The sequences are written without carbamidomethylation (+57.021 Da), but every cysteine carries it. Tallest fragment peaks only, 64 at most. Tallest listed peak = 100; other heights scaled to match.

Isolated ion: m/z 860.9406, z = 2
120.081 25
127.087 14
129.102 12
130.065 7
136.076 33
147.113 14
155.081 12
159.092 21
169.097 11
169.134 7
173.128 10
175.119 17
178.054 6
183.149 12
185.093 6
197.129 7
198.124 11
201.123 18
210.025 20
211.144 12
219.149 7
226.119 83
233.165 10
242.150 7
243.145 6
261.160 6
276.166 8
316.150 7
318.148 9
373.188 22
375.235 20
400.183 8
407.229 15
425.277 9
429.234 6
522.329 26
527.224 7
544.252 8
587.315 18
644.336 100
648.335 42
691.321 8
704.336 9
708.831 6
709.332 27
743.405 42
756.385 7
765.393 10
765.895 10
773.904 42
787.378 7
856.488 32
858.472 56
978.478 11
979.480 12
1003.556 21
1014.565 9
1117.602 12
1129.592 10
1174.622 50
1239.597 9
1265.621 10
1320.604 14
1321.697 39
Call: SSPQFGNFLVGPDVTR 0.99
PTMs: none
Mass error: +5.0 ppm
Share of listed intensity explained: 43%
Cleavages seen: 12 of 15
Organism: Porites lobata
Fragment annotation: 175.119 -> y1, 276.166 -> y2, 375.235 -> y3, 587.315 -> y5, 644.336 -> y6, 743.405 -> y7, 856.488 -> y8, 1003.556 -> y9, 1117.602 -> y10, 1174.622 -> y11, 1321.697 -> y12, 773.904 -> y14²⁺, 400.183 -> b4, 765.393 -> y14-NH3²⁺, 316.150 -> int DVT, 373.188 -> int PQF, 544.252 -> int PQFGN, 691.321 -> int PQFGNF, 120.081 -> imm. F, 765.895 -> y14-NH3²⁺+i

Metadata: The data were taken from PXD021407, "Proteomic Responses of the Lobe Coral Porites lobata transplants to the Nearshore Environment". The sample comes from Porites lobata. Conditions of this sample: material: coral fragment; extract: host S9 post-mitochondrial protein fraction, tryptic digest. Protein digestion was performed with trypsin. Acquisition: HCD on Q Exactive.